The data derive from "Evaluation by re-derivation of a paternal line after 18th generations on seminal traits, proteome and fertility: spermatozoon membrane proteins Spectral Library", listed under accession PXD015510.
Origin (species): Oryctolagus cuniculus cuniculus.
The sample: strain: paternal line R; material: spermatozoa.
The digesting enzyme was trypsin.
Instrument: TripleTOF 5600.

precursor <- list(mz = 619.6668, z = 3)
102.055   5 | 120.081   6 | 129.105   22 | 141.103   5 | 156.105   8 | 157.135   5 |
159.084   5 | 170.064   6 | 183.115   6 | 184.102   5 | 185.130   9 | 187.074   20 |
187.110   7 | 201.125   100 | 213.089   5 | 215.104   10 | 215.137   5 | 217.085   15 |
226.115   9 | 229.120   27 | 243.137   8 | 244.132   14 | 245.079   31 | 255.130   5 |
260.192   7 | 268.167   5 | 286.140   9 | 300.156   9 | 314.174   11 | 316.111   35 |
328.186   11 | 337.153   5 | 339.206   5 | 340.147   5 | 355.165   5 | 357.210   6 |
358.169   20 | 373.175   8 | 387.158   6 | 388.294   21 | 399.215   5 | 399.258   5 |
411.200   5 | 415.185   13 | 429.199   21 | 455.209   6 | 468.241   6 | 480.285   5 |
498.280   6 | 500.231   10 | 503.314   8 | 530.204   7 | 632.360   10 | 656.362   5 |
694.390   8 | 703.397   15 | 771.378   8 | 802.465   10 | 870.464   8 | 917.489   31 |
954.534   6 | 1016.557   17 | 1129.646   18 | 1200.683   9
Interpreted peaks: y2 260.192 | y3 388.294 | y4 503.314 | y5 632.360 | y6 703.397 | y7 802.465 | y8 917.489 | y9 1016.557 | y10 1129.646 | y11 1200.683 | b2 229.120 | b3 300.156 | b4 415.185 | a2 201.125 | int DVA 286.140 | int ADE 316.111 | int LVD 328.186 | int DKL 357.210 | int LADE 429.199 | E immonium 102.055
Proposed peptide: DLADELALVDVAEDKLK - 99%
Precursor error: +0.4 ppm; Protein match: L-lactate dehydrogenase (LDHC, G1TIS1); Neutral mass: 1855.979 Da; Residues the ladder does not order: D1-L2, E5-L6, L16-K17